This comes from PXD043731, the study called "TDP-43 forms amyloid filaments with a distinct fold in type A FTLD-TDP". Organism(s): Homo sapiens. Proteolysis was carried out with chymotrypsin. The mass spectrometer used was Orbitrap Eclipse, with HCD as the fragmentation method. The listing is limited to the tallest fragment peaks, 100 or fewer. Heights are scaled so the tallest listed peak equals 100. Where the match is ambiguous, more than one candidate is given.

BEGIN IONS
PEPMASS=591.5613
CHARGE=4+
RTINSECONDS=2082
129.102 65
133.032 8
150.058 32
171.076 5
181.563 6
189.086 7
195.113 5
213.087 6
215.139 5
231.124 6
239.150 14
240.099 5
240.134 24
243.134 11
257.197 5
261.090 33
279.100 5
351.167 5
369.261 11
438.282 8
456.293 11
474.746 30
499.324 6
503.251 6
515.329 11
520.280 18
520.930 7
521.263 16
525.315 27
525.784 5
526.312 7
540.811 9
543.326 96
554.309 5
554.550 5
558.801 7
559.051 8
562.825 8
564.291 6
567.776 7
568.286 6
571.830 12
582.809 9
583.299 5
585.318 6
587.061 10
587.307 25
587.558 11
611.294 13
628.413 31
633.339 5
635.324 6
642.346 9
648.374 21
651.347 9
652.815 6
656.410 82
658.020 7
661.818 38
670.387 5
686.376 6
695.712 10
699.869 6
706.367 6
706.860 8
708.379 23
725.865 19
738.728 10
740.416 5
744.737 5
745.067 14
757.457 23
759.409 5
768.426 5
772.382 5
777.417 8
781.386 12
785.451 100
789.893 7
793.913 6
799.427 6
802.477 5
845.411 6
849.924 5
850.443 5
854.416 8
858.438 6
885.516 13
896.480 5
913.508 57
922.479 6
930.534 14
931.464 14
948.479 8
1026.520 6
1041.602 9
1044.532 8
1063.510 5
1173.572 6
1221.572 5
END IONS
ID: RVISSIEQKTSADGNEKKIEM, very high
Mods: none
Precursor error: -0.1 ppm
Share of listed intensity explained: 74%
Backbone bonds with an ion: 17 of 20
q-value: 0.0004
From protein: 14-3-3 protein gamma (YWHAG, P61981)
Peptide ends: one end was not made by the enzyme
Order not shown by the fragments: R1-I3, G14-N15
Identified fragments:
* 150.06 = y(1) +M
* 279.10 = y(2) +E
* 520.28 = y(4) +KI
* 648.37 = y(5) +K
* 777.42 = y(6) +E
* 948.48 = y(8) +GN
* 474.75 = y(8) 2+
* 1063.51 = y(9) +D
* 567.78 = y(10) 2+ +A
* 1221.57 = y(11) +S
* 611.29 = y(11) 2+
* 661.82 = y(12) 2+ +T
* 725.87 = y(13) 2+ +K
* 789.89 = y(14) 2+ +Q
* 854.42 = y(15) 2+ +E
* 369.26 = b(3) +RVI
* 456.29 = b(4) +S
* 543.33 = b(5) +S
* 656.41 = b(6) +I
* 785.45 = b(7) +E
* 913.51 = b(8) +Q
* 1041.60 = b(9) +K
* 571.83 = b(10) 2+ +T
* 708.38 = b(13) 2+ +SAD
* 793.91 = b(15) 2+ +GN
* 858.44 = b(16) 2+ +E
* 922.48 = b(17) 2+ +K
* 658.02 = b(18) 3+ +K
* 695.71 = b(19) 3+ +I
* 738.73 = b(20) 3+ +E
* 261.09 = y(2)-H2O
* 503.25 = y(4)-NH3
* 759.41 = y(6)-H2O
* 931.46 = y(8)-NH3
* 652.82 = y(12)-H2O 2+
* 781.39 = y(14)-NH3 2+
* 845.41 = y(15)-H2O 2+
* 239.15 = b(2)-NH3
* 438.28 = b(4)-H2O
* 525.32 = b(5)-H2O
* 768.43 = b(7)-NH3
* 896.48 = b(8)-NH3
* 562.83 = b(10)-H2O 2+
* 642.35 = b(12)-NH3 2+
* 699.87 = b(13)-NH3 2+
* 849.92 = b(16)-NH3 2+
* 515.33 = a(5)
* 628.41 = a(6)
* 757.46 = a(7)
* 885.52 = a(8)
* 587.06 = parent-H2O 4+
* 587.31 = parent-NH3 4+
* 171.08 = int. TS-H2O
* 189.09 = int. TS
* 215.14 = int. IE-CO
* 243.13 = int. IE
* 257.20 = int. KK
* 499.32 = int. EKKI
* 587.56 = parent-NH3 4+ isotope